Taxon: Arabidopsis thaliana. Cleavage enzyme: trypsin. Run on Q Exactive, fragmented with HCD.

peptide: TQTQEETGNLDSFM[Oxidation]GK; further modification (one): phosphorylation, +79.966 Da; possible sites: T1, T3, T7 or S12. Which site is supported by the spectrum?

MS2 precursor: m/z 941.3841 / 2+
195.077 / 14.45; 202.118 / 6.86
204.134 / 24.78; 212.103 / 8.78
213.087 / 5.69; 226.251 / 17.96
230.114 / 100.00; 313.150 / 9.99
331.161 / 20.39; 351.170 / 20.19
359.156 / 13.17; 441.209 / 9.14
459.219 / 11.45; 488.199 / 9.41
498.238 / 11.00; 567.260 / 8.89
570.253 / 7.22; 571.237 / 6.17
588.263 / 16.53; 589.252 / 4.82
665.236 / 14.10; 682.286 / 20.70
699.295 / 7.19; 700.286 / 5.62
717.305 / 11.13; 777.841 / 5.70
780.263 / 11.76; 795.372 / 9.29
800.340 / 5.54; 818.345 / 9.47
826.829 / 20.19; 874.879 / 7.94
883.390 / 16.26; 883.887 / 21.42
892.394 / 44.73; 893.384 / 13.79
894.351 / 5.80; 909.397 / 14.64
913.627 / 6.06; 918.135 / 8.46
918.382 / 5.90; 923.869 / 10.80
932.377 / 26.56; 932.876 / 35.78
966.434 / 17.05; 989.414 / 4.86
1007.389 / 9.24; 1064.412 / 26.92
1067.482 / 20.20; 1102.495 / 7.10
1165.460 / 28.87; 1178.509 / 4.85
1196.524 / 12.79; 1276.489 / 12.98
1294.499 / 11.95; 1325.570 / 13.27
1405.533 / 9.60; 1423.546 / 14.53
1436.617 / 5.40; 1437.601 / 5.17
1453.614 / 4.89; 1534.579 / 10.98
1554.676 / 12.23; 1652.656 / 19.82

The site of modification is S12; the peptide is TQTQEETGNLDS[Phospho]FM[Oxidation]GK. It is S12, and not T7, that fits y5+ at 665.236, y6+ at 780.263 and y9+ at 1064.412. When tested against b3+ at 331.161, b5+ at 588.263 and y9+ at 1064.412, the placement at S12 holds and the placement at T3 does not. The evidence from b2+ at 230.114, b3+ at 331.161 and y9+ at 1064.412 fits S12 and not T1.

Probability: 0.99
Fragment annotation:
230.114  b2+
892.394  precursor-H3PO4++
932.876  precursor-NH3++
1165.460  y10+
1064.412  y9+
932.377  precursor-H2O++
204.134  y2+
682.286  y6-H3PO4+
331.161  b3+
1067.482  y10-H3PO4+
351.170  y3+
826.829  y14++
1652.656  y14+
966.434  y9-H3PO4+
588.263  b5+
1423.546  y12+
665.236  y5+
1325.570  y12-H3PO4+
359.156  int(TQE)
1276.489  y11-H2O+
1196.524  y11-H3PO4+
1554.676  y14-H3PO4+
1294.499  y11+
780.263  y6+
459.219  b4+
717.305  b6+
498.238  y4+
1534.579  y13-NH3+
313.150  b3-H2O+
1405.533  y12-H2O+
818.345  b7+
488.199  int(TQEE)
795.372  y7-H3PO4+
1007.389  y8+
441.209  b4-H2O+
567.260  y5-H3PO4+
212.103  b2-H2O+
570.253  b5-H2O+
699.295  b6-H2O+
1102.495  b10+
202.118  a2+
571.237  b5-NH3+
777.841  y14-H3PO4++
213.087  b2-NH3+
800.340  b7-H2O+
1453.614  y13-H3PO4+
989.414  b9+